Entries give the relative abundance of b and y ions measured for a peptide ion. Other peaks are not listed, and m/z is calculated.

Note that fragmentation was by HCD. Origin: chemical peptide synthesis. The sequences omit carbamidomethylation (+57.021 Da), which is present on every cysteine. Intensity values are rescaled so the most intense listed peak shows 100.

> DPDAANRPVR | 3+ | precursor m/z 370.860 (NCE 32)
175.119 28 y1
186.124 2 y3++
213.087 11 b2
264.174 1 y4++
274.187 2 y2
321.196 14 y5++
328.114 3 b3
356.714 31 y6++
371.240 28 y3
392.233 78 y7++
449.746 100 y8++
498.273 9 y9++

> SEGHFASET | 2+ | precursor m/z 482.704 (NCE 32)
120.066 100 y1
217.082 27 b2
411.162 39 b4
558.231 33 b5
629.268 49 b6
716.300 27 b7
845.342 15 b8

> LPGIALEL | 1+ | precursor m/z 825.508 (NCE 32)
211.144 18 b2
261.145 7 y2
268.166 91 b3
374.229 4 y3
381.250 33 b4
452.287 100 b5
565.371 25 b6
694.413 31 b7
712.424 45 y7

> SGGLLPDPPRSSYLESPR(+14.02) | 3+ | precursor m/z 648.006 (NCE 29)
202.082 6 b3
315.166 13 b4
373.219 1 y3
428.250 6 b5
651.844 100 y11++
709.357 1 y12++
757.884 45 y13++
814.426 14 y14++
870.968 1 y15++
899.478 2 y16++

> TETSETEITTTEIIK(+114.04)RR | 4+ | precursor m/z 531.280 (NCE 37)
175.119 25 y1
231.098 22 b2
332.145 10 b3
400.267 5 y5++
419.177 6 b4
464.788 7 y6++
515.312 16 y7++
548.220 9 b5
565.836 55 y8++
616.359 100 y9++
649.268 4 b6
672.902 49 y10++
737.423 14 y11++
787.947 5 y12++

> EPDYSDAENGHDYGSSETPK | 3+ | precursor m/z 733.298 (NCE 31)
147.113 11 y1
244.166 96 y2
345.213 11 y3
560.749 13 y10++
589.260 15 y11++
646.281 38 y12++
705.341 19 y7
710.802 17 y13++
746.321 44 y14++
803.834 52 y15++
847.350 100 y16++
868.405 19 y8
928.882 18 y17++
983.432 26 y9
986.396 24 y18++
1120.491 14 y10
1177.512 16 y11
1291.555 12 y12

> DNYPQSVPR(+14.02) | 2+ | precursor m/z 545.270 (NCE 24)
230.077 57 b2
286.187 17 y2
349.203 71 y6++
385.256 3 y3
393.140 15 b3
430.735 29 y7++
472.288 9 y4
600.346 8 y5
697.399 100 y6
804.352 2 b7
860.462 6 y7

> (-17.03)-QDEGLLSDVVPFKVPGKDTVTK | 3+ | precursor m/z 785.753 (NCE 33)
147.113 4 y1
227.066 15 b2
248.160 13 y2
347.229 2 y3
356.109 14 b3
413.130 100 b4
423.240 8 y8++
448.277 8 y4
526.214 30 b5
536.822 2 y10++
563.304 3 y5
610.356 2 y11++
639.298 7 b6
658.882 36 y12++
708.417 7 y13++
726.330 1 b7
748.420 2 y7
757.951 4 y14++
815.464 6 y15++
845.473 39 y8
858.980 23 y16++
915.522 16 y17++
944.541 8 y9
972.064 1 y18++
1000.575 1 y19++
1072.636 3 y10
1219.704 2 y11
1316.757 24 y12
1415.826 1 y13

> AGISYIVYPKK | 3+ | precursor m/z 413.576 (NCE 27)
129.066 20 b2
147.113 8 y1
186.634 2 y3++
242.150 6 b3
268.166 5 y4++
275.208 11 y2
317.700 2 y5++
329.182 4 b4
372.261 100 y3
374.242 11 y6++
455.773 15 y7++
492.245 10 b5
499.289 44 y8++
535.324 67 y4
555.832 8 y9++
584.342 14 y10++
605.329 5 b6
634.392 79 y5
747.476 55 y6
910.540 16 y7
997.572 30 y8

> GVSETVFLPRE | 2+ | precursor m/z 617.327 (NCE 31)
157.097 15 b2
244.129 9 b3
304.162 3 y2
401.214 47 y3
474.219 5 b5
514.298 32 y4
573.288 6 b6
661.367 100 y5
760.435 38 y6
861.483 42 y7
990.525 10 y8
1077.557 23 y9

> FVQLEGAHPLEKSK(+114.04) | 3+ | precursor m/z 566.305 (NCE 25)
247.144 23 b2
261.156 2 y1
375.203 12 b3
408.235 4 y6++
476.764 6 y7++
488.287 2 b4
540.793 16 y9++
605.325 25 y4
661.857 53 y11++
725.886 100 y12++
775.420 13 y13++
815.462 13 y6
952.521 3 y7
1080.580 3 y9